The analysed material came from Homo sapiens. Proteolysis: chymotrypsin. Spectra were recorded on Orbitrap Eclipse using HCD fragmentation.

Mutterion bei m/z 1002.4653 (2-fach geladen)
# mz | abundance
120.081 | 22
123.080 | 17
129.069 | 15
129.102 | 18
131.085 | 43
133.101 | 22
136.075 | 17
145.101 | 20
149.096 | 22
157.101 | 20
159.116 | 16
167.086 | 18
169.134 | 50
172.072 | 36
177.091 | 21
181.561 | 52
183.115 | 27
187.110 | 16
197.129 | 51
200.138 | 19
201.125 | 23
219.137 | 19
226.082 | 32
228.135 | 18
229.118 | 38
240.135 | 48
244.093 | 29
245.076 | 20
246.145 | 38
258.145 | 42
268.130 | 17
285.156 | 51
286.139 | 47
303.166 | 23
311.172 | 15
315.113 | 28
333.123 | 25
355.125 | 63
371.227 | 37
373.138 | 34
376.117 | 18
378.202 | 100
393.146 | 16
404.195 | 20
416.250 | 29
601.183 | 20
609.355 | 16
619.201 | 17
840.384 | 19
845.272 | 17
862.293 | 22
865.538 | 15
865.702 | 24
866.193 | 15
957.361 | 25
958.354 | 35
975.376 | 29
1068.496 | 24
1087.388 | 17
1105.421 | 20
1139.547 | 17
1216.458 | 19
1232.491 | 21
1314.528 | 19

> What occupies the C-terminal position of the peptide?
L/I, leucine or isoleucine.

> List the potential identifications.
ENEMDENLEQVSGIIGNL
Confidence in the match: 0.99

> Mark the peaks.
{"b3-H2O": 355.125, "y3-H2O": 285.156, "int. SGI-H2O": 240.135, "y3-NH3": 286.139, "int. SGI": 258.145, "y2": 246.145, "y2-NH3": 229.118, "int. SGII": 371.227, "b8-NH3": 958.354, "b3": 373.138, "b2-H2O": 226.082, "y4": 416.250, "b2": 244.093, "b8": 975.376, "b8-H2O": 957.361, "y3": 303.166, "b7": 862.293, "b10": 1232.491, "b11-NH3": 1314.528, "y2-H2O": 228.135, "int. EMD": 376.117, "b7-NH3": 845.272, "b9-NH3": 1087.388, "b5": 619.201}

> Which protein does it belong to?
Synaptosomal-associated protein 25 (SNAP25, P60880), residues 143 to 160.